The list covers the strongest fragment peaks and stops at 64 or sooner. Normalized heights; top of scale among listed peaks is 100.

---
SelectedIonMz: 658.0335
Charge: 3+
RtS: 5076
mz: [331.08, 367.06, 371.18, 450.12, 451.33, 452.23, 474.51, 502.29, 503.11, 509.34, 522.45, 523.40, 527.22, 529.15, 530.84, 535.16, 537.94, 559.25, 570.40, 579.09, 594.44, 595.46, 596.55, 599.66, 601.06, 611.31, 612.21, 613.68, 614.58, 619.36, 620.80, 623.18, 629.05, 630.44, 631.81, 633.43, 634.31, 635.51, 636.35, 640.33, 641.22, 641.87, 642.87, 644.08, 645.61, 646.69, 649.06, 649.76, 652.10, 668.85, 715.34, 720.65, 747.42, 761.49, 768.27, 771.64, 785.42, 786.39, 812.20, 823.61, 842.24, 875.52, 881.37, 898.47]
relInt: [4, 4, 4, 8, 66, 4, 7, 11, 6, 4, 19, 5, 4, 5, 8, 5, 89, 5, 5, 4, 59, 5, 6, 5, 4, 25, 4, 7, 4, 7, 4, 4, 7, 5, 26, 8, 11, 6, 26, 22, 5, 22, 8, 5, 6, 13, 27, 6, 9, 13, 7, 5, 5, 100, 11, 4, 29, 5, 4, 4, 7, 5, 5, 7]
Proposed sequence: [TMTpro]-SELLQQALC[Methylthio]NAK[TMTpro]
Match confidence: 99%
Other contenders: none found
Mods: a TMTpro tag on the N-terminus, methylthio (MMTS) blocking on C9 and a TMTpro tag on K12
Mass error: +0.4 ppm
Explained intensity: 59%
Bond coverage: 9 of 11
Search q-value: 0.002
Species: Homo sapiens
Fragment ions: 761.49 (b11++), 537.94 (b7++), 451.33 (y1+), 594.44 (b8++), 785.42 (y4+), 636.35 (y3+), 522.45 (y2+), 668.85 (b9++), 502.29 (b6++), 768.27 (y4-NH3+), 634.31 (b3+), 652.10 (precursor-H2O+++), 898.47 (y5+), 619.36 (y3-NH3+), 523.40 (y2+ M+1), 875.52 (b5+), 786.39 (y4+ M+1), 747.42 (b4+), 452.23 (y1+ M+1)

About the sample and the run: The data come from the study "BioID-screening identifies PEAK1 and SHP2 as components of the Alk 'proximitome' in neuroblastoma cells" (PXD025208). The sample comes from Homo sapiens. Sample conditions: strain: neuroblastoma cell line expressing inducible ALK-BirA*; material: cells; extract: streptavidin pull-down of biotinylated proteins. The protease used was trypsin. These are CID spectra acquired on Orbitrap Fusion Lumos. Fragments were measured at unit resolution, so match them within 0.5 m/z.